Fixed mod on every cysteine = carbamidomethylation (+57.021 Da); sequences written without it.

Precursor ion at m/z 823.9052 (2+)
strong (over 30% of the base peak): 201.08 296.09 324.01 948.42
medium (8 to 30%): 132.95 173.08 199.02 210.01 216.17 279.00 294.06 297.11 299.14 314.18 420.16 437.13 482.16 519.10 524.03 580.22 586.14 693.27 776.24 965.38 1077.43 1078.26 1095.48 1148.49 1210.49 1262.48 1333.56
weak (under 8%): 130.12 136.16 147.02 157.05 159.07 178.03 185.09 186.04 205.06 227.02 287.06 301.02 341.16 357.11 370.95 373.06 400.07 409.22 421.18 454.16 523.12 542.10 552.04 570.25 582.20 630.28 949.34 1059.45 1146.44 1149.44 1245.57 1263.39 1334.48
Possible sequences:
1. SLLANAEGDQEVCIK - firm, 99%
Modifications: only the fixed ones | Formula: C68H115N19O26S | Precursor mass error: -1.4 ppm | Share of listed intensity explained: 61% | Cleavages seen: 10 of 14 | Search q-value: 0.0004 | Observed mass: 1645.796 Da
Ion assignments:
147.02  y1 +K
420.16  y3 +CI
519.10  y4 +V
776.24  y6 +QE
948.42  y8 +GD
1077.43  y9 +E
1148.49  y10 +A
1262.48  y11 +N
1333.56  y12 +A
201.08  b2 +SL
314.18  b3 +L
570.25  b6 +ANA
130.12  y1-NH3
630.28  y5-H2O
437.13  y7-H2O^2
1059.45  y9-H2O
1245.57  y11-NH3
296.09  b3-H2O
482.16  b5-NH3
1210.49  b12-NH3
173.08  a2
357.11  a4
421.18  y3 13C
949.34  y8 13C
1078.26  y9 13C
1149.44  y10 13C
1263.39  y11 13C
1334.48  y12 13C

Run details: The digestion used trypsin. Fragmented by HCD. MS2 resolution: low (0.5 m/z tolerance).